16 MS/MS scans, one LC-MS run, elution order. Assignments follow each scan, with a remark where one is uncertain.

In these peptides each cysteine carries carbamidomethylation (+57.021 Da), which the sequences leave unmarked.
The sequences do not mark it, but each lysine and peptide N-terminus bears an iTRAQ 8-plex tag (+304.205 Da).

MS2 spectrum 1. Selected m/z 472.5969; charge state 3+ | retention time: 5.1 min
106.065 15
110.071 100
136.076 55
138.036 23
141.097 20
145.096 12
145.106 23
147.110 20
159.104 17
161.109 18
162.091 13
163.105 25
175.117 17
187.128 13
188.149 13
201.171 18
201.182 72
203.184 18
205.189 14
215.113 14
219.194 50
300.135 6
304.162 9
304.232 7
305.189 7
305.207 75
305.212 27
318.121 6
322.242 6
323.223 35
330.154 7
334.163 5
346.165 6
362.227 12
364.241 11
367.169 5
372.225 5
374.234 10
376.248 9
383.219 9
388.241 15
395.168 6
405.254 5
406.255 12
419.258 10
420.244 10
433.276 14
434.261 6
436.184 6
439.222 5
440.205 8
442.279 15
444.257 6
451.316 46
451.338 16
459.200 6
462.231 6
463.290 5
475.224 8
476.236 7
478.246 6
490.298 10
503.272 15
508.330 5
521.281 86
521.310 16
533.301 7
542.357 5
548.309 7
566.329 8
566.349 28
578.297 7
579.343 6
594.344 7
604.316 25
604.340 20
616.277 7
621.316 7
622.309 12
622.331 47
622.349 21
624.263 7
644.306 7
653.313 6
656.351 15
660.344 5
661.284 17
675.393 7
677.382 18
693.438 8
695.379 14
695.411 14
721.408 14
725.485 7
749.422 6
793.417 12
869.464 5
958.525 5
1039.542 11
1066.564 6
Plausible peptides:
* TDTVEDK (85%)
* another sequence or form (15%)
Mods: only the fixed ones; Molecular formula: C46[13C]14H102N14[15N]2O22; Mass error: -5.4 ppm; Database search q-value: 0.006; Source protein: RanBD1 domain-containing protein (Ahy_A07g037366, A0A445CIJ3); Observed mass: 1414.769 Da
What each peak is: 305.212 = intact tag, 406.255 = b(1), 451.316 = y(1), 503.272 = b(2)-H2O, 521.281 = b(2), 566.349 = y(2), 594.344 = a(3), 604.316 = b(3)-H2O, 622.331 = b(3), 677.382 = y(3)-H2O, 695.379 = y(3), 721.408 = b(4)

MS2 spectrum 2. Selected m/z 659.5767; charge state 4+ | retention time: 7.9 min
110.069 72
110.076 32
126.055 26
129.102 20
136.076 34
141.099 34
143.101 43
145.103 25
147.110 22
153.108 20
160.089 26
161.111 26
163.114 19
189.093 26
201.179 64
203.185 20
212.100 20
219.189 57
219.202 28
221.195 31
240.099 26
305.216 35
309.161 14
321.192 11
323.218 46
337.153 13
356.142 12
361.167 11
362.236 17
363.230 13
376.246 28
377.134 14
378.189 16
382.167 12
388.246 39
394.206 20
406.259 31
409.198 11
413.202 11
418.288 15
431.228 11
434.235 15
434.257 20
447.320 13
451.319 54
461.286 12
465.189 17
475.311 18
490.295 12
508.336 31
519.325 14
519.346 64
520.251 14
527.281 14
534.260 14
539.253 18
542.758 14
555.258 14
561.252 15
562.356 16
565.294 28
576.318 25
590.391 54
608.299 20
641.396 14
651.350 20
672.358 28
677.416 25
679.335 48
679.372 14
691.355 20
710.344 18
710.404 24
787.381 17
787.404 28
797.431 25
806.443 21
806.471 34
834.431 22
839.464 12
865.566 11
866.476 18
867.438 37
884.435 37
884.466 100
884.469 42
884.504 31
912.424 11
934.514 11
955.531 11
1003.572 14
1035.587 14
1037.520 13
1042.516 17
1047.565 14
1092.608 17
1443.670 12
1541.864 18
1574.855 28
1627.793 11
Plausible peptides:
* EMNPGNHVGEAHNFSSDGK (85%)
* another sequence or form (15%)
Mods: only the fixed ones; Molecular formula: C97[13C]14H171N33[15N]2O37S; Mass error: +2.7 ppm; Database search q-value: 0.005; Source protein: PB1-like domain-containing protein (Ahy_A08g040669, A0A445BZZ4); Observed mass: 2634.278 Da
What each peak is: 110.069 = imm(H), 406.259 = a(1), 434.257 = b(1), 451.319 = y(1), 508.336 = y(2), 542.758 = b(7)^2, 565.294 = b(2), 651.350 = a(3), 679.335 = b(3), 710.404 = y(4), 797.431 = y(5)

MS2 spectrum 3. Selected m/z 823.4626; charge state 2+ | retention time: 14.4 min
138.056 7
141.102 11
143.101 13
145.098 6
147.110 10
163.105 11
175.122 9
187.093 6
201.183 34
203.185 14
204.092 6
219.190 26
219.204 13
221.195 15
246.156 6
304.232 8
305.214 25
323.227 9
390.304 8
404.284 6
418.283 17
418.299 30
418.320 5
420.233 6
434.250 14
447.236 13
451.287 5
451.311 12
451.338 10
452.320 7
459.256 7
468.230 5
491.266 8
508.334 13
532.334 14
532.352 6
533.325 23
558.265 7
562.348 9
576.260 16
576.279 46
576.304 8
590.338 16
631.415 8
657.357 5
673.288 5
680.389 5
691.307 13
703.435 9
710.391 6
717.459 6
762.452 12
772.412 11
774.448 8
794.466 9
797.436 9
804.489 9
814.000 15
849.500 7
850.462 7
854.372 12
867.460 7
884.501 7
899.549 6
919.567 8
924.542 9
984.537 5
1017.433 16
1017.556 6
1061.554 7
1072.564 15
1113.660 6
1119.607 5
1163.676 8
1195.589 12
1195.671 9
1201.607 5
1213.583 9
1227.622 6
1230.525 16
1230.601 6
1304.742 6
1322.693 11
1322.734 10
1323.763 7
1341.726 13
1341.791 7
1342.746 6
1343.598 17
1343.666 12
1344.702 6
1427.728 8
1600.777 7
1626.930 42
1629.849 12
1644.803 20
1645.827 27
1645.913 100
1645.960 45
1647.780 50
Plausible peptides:
* IDTYSPVDK (65%)
* another sequence or form (35%)
Observed mass: 1644.911 Da
What each peak is: 305.214 = intact tag, 390.304 = a(1), 418.299 = b(1), 533.325 = b(2), 797.436 = b(4), 849.500 = y(5)

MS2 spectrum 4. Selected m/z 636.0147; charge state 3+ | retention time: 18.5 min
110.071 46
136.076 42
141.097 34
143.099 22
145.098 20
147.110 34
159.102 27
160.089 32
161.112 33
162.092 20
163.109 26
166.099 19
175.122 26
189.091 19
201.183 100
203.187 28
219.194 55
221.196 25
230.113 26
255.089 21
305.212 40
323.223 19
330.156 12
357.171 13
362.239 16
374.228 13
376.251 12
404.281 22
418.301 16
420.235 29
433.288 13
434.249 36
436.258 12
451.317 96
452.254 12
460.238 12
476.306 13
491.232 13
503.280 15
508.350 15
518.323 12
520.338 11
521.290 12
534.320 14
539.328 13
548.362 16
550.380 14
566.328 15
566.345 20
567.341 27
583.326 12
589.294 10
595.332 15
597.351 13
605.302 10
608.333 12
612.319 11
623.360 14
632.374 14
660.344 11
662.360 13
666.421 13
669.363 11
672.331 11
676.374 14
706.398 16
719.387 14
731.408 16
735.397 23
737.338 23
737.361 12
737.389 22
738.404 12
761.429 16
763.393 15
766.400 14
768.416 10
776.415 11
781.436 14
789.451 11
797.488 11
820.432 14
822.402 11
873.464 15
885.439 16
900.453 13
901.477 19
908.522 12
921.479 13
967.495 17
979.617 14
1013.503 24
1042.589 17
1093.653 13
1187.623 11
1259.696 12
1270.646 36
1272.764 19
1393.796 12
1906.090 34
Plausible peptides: unassigned
Observed mass: 1905.022 Da

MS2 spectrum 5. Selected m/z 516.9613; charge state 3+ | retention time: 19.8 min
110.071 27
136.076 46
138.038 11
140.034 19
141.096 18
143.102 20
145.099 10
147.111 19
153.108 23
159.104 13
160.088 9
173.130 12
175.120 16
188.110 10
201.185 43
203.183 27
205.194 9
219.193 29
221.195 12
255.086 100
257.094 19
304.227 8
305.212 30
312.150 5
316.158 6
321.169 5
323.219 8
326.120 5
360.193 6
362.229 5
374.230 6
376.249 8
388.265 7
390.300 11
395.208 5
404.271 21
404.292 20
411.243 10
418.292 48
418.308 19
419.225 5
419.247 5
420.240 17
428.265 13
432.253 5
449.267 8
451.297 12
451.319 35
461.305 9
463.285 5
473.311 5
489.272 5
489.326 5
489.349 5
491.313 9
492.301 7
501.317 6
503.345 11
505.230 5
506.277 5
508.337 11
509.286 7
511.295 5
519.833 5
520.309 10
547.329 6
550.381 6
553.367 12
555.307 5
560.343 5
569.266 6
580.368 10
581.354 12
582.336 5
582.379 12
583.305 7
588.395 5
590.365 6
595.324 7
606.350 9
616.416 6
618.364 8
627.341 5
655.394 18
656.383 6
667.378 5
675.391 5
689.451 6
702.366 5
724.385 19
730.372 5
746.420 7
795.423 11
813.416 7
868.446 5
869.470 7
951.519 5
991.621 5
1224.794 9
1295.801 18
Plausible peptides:
* SGAFGAVGAVPGVR (75%)
* another sequence or form (25%)
Observed mass: 1547.862 Da
What each peak is: 175.120 = y(1), 305.212 = intact tag, 411.243 = y(4)-NH3, 428.265 = y(4), 449.267 = b(2), 492.301 = a(3), 511.295 = prec-NH3^3, 520.309 = b(3), 581.354 = y(6)-NH3, 655.394 = y(7), 667.378 = b(4), 724.385 = b(5), 795.423 = b(6), 951.519 = b(8)

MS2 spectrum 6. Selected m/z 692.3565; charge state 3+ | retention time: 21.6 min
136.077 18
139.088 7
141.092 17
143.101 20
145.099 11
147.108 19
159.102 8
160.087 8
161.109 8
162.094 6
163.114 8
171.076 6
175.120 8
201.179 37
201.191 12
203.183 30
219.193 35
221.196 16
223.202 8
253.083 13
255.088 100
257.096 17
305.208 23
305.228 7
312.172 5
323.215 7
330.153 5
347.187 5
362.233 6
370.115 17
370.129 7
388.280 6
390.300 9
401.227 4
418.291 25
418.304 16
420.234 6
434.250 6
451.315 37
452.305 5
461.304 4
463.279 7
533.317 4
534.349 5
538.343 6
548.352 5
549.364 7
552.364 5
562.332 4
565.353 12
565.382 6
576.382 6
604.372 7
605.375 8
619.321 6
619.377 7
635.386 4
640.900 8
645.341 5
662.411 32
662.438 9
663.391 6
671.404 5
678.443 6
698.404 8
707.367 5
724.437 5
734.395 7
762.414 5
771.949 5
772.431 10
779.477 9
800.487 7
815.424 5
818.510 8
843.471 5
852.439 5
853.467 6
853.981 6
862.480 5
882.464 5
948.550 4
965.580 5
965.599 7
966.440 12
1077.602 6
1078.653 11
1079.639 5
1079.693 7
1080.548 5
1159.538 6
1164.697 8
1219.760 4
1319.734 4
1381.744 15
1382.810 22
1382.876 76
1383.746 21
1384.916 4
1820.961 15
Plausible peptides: no confident match
Observed mass: 2074.048 Da

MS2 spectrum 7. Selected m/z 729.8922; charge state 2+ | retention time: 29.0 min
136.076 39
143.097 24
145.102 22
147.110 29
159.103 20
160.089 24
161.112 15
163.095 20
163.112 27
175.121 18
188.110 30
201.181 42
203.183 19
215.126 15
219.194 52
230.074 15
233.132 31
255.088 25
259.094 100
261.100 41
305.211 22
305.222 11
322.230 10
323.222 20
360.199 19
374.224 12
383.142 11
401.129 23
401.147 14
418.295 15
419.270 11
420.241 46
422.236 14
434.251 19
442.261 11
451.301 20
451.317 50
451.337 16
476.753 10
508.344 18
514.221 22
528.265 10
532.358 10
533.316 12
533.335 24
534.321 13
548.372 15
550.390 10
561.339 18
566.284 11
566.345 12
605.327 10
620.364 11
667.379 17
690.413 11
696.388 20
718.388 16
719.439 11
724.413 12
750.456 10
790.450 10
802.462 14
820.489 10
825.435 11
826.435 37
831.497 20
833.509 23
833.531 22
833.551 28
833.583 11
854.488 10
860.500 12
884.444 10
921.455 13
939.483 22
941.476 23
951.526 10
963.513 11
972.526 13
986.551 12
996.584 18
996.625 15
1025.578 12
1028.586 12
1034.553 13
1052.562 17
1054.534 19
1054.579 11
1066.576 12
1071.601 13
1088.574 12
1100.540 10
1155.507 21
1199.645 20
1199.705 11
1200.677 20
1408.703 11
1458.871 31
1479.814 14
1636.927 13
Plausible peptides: no peptide assigned
Observed mass: 1457.770 Da

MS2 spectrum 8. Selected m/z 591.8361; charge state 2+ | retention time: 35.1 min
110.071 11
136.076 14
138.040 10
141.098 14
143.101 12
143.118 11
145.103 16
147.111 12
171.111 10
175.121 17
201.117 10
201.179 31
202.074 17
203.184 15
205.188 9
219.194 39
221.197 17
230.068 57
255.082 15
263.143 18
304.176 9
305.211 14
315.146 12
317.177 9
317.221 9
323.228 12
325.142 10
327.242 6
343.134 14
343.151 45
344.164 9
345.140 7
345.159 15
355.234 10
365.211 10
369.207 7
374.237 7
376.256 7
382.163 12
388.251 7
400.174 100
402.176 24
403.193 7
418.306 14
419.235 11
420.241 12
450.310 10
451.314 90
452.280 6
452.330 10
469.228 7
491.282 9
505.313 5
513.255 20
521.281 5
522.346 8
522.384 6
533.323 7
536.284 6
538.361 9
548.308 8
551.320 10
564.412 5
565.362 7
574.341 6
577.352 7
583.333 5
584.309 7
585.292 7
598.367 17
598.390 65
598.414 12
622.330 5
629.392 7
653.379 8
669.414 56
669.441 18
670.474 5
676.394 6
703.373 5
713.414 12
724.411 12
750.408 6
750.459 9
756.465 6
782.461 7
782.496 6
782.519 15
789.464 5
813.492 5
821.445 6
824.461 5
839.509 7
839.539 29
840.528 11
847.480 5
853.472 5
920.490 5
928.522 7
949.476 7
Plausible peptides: no peptide assigned
Observed mass: 1181.658 Da

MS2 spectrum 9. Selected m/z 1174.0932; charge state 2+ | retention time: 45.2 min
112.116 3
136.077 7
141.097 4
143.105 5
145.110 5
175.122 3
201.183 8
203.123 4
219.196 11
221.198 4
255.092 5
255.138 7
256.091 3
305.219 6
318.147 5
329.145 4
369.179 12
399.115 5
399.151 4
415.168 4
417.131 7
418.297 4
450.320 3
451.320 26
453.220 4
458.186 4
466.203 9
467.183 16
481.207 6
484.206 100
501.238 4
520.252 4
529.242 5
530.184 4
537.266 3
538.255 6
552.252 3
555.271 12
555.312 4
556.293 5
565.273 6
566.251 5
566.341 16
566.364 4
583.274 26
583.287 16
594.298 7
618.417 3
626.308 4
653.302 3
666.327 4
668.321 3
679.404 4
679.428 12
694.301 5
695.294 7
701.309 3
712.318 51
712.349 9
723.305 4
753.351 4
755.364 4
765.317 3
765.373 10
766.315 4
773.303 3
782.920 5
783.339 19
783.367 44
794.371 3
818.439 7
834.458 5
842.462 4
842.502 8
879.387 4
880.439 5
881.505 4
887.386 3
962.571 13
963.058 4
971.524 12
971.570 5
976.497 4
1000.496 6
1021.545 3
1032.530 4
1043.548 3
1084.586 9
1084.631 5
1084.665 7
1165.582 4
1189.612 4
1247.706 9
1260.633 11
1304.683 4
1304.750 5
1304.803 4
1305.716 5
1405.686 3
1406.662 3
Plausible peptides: none found
Observed mass: 2346.172 Da

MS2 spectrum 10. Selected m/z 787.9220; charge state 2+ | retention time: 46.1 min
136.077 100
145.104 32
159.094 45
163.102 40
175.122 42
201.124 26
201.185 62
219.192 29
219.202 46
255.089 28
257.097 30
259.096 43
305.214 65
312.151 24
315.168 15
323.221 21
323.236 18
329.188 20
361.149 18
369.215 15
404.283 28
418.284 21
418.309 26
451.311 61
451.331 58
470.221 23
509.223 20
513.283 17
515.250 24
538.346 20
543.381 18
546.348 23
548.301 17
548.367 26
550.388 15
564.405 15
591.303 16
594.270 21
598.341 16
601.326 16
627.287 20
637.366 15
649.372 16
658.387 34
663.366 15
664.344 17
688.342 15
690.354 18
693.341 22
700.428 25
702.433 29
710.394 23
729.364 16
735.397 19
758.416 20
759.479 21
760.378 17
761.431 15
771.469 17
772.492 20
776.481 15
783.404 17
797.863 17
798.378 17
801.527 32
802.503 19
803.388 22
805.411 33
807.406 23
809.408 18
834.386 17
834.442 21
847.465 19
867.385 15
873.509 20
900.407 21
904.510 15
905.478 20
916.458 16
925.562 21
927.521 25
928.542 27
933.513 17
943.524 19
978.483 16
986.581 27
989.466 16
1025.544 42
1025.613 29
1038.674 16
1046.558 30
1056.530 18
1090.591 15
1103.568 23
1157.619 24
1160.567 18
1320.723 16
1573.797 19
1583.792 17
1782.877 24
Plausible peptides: no reliable match
Observed mass: 1573.829 Da

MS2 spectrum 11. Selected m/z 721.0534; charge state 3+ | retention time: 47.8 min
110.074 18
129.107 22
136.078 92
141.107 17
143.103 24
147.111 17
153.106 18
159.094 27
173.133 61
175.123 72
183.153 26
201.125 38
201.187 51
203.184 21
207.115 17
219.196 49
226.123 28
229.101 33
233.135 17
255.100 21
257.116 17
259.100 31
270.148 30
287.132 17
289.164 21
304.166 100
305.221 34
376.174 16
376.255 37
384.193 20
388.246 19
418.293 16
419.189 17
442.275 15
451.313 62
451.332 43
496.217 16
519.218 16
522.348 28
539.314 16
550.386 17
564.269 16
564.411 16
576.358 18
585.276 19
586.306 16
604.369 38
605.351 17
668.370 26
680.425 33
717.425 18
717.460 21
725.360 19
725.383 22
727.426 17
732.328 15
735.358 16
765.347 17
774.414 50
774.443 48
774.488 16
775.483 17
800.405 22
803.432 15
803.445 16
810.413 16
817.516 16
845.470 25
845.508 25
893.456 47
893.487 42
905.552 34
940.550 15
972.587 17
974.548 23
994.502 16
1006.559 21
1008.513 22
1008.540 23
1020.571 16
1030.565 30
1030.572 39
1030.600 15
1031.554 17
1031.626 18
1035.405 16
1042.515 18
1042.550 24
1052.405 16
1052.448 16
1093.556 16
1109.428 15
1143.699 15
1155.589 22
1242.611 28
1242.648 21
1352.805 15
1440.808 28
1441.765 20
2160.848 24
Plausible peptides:
* TFDGPALFYAPLYPER (75%)
* another sequence or form (25%)
Observed mass: 2160.138 Da
What each peak is: 136.078 = imm(Y), 287.132 = y(2)-NH3, 304.166 = y(2), 384.193 = y(3)-NH3, 564.269 = y(4), 725.383 = b(4), 774.414 = y(6), 893.456 = b(6), 1006.559 = b(7), 1008.513 = y(8), 1155.589 = y(9)

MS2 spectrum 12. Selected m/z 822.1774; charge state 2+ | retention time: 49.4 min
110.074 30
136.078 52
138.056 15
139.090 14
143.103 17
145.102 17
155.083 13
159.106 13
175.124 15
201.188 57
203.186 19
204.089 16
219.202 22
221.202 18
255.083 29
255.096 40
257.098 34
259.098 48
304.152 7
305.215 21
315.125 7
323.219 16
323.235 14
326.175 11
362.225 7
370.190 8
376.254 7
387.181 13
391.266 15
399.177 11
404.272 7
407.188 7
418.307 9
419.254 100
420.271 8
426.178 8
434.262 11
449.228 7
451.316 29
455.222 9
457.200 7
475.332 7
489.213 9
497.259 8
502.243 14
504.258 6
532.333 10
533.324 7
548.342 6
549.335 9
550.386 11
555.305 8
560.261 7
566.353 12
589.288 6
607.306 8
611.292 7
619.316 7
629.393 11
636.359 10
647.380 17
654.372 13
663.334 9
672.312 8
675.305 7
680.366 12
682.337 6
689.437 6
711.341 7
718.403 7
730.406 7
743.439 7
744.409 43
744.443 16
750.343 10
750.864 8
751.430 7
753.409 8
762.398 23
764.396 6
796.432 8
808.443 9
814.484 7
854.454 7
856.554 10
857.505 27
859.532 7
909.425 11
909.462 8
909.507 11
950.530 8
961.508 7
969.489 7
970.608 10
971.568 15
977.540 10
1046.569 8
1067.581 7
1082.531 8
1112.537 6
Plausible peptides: none found
Observed mass: 1642.340 Da

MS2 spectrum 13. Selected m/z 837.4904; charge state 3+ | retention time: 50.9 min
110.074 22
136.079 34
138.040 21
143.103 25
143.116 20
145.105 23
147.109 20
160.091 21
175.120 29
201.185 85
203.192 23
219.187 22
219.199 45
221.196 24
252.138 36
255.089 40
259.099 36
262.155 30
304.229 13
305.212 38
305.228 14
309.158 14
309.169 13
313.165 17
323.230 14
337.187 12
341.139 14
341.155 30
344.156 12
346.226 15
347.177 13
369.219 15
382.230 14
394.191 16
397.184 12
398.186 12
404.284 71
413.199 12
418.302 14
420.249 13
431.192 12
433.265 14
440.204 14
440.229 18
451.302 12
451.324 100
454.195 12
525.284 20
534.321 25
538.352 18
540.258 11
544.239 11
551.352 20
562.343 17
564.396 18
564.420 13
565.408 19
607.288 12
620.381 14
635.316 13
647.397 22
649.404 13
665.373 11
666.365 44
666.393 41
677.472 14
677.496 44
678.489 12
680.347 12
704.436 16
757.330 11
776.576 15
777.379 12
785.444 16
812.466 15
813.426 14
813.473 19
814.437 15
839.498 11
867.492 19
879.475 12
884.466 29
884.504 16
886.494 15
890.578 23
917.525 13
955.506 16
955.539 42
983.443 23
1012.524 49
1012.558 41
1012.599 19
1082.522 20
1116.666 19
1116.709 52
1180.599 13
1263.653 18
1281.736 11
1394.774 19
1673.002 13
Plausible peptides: unknown
Observed mass: 2509.449 Da

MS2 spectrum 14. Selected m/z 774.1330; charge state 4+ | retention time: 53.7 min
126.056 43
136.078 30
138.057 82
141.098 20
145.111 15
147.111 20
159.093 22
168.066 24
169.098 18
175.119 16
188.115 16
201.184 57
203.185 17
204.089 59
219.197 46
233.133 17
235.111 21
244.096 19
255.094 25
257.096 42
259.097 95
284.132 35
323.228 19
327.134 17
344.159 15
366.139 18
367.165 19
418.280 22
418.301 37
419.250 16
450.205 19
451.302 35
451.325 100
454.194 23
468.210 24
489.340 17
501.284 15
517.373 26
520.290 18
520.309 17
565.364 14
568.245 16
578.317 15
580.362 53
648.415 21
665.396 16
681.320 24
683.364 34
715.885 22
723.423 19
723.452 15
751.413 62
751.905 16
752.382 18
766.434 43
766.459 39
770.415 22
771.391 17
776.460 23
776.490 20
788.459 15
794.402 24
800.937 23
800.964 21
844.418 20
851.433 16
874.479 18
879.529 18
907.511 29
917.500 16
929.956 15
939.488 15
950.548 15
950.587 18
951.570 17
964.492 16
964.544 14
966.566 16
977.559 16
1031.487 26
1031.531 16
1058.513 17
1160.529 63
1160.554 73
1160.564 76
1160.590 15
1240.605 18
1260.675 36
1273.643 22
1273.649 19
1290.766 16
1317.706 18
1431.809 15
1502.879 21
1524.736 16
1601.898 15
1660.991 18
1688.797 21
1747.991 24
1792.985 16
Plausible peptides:
* IVMQMAEEAVYAQDRDPYTAFANR (85%)
* another sequence or form (15%)
Mods: only the fixed ones; Molecular formula: C128[13C]7H209N36[15N]O42S2; Mass error: +0.9 ppm; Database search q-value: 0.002; Observed mass: 3092.503 Da
What each peak is: 136.078 = imm(Y), 175.119 = y(1), 418.301 = b(1), 517.373 = b(2), 578.317 = y(5), 648.415 = b(3), 776.460 = b(4), 844.418 = y(14)^2, 907.511 = b(5), 939.488 = y(8), 1058.513 = y(18)^2, 1524.736 = y(13)

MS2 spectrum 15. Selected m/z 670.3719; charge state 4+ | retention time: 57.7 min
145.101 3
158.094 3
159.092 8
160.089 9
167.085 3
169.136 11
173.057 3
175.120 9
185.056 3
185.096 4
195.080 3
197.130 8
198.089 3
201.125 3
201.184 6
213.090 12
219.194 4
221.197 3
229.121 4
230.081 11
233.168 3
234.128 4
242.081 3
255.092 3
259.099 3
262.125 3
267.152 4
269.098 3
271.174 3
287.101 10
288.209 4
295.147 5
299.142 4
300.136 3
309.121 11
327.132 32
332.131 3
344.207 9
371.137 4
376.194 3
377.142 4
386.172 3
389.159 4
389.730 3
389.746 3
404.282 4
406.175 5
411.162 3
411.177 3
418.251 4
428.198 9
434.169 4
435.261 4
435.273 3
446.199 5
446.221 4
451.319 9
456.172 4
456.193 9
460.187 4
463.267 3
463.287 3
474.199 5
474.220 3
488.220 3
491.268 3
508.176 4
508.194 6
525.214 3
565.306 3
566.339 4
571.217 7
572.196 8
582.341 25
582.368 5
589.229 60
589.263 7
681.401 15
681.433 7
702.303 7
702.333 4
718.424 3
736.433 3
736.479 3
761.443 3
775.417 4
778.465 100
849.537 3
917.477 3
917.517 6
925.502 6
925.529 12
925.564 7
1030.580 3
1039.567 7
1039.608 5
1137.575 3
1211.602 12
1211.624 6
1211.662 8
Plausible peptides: no peptide assigned
Observed mass: 2677.458 Da

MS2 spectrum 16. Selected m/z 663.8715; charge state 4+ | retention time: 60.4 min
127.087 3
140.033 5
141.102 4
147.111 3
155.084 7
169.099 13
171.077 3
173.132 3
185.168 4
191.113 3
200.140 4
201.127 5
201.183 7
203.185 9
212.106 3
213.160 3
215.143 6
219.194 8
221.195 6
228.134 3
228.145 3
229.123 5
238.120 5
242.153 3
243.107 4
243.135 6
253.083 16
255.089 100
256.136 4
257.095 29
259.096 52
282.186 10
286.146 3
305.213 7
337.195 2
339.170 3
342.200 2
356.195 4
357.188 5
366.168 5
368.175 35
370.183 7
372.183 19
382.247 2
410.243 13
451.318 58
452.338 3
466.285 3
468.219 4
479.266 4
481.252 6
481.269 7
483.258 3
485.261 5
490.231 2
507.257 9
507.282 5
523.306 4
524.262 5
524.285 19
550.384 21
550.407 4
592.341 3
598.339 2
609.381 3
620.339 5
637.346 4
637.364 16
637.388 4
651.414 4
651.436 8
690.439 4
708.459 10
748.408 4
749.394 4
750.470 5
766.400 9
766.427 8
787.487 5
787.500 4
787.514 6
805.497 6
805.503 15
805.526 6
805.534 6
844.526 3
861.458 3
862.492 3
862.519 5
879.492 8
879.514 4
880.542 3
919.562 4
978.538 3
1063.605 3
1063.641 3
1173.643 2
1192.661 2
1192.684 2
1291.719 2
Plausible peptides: unidentified
Observed mass: 2651.457 Da

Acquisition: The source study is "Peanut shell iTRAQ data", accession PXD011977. The sample was prepared from Arachis hypogaea. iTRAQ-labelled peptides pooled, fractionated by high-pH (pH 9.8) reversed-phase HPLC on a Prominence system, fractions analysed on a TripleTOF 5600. Conditions of this sample: run type: fraction series; material: shell; extract: high-pH reversed-phase peptide fraction; itraq channels: mixed treatment conditions. Proteolytic enzyme: trypsin. The mass spectrometer was TripleTOF 5600.